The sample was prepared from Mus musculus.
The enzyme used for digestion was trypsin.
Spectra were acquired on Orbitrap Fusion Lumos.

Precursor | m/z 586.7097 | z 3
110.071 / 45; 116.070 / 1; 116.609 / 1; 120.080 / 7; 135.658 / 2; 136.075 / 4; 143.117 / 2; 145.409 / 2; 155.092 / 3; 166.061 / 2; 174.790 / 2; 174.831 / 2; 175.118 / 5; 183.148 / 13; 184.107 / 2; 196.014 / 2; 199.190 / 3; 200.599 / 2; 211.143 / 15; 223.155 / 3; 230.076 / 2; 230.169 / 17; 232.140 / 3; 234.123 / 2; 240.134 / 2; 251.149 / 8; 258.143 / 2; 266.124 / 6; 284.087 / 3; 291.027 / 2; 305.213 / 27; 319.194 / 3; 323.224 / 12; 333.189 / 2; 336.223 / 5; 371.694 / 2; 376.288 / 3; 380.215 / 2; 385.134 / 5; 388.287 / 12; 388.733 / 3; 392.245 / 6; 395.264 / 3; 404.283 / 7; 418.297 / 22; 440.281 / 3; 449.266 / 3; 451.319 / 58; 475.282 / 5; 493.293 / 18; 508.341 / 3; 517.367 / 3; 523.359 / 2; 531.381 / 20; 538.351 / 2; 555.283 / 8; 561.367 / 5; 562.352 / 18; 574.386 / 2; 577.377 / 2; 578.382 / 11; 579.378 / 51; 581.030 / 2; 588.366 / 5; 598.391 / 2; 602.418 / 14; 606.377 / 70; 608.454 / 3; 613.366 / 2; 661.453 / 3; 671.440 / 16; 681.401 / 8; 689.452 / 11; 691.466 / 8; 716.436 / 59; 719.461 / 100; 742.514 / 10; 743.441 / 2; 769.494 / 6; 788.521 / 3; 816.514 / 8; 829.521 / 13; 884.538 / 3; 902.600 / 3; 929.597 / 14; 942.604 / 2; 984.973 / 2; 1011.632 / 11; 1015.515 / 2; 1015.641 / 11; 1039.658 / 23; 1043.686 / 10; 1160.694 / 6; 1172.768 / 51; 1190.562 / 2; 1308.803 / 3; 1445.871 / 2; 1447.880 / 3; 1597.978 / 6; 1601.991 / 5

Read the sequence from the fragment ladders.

The precursor's neutral mass is 1757.107 Da, given m/z 586.7097 and charge 3+.

y series, read from the C-terminus, beginning at water plus a proton (19.018):
y1 451.319: +432.301 = K(+304.21)
y2 579.378: +128.059 = Q
y3 716.436: +137.058 = H
y4 829.521: +113.085 = L/I
y5 942.604: +113.083 = L/I
y6 1039.658: +97.054 = P
Mass difference, last y ion to MH+: 718.46 = a gap that this step does not resolve

b series, reading in from the N-terminus, initial value a proton (1.007):
b1 392.245: +391.238 = S with the terminal +304.21
b2 493.293: +101.048 = T
b3 606.377: +113.084 = L/I
b4 719.461: +113.084 = L/I
b5 816.514: +97.053 = P
b6 929.597: +113.083 = L/I

The spectrum matches (+304.21)-STLIPILHQK(+304.21), whose calculated mass is 1757.106 Da. The steps do not tell L from I, so the letters chosen there are not shown by the ladders.

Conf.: high
Interpreted peaks:
719.461  b4
606.377  b3
716.436  y3
451.319  y1
579.378  y2
110.071  H immonium
305.213  tag ion
1039.658  y6
493.293  b2
562.352  y2-NH3
211.143  internal IP
929.597  b6
183.148  internal IP-CO
829.521  y4
578.382  a3
691.466  a4
816.514  b5
251.149  internal LH
392.245  b1
266.124  internal HQ
561.367  y2-H2O
475.282  b2-H2O
588.366  b3-H2O
223.155  internal LH-CO
788.521  a5
581.030  prec-NH3 3+
942.604  y5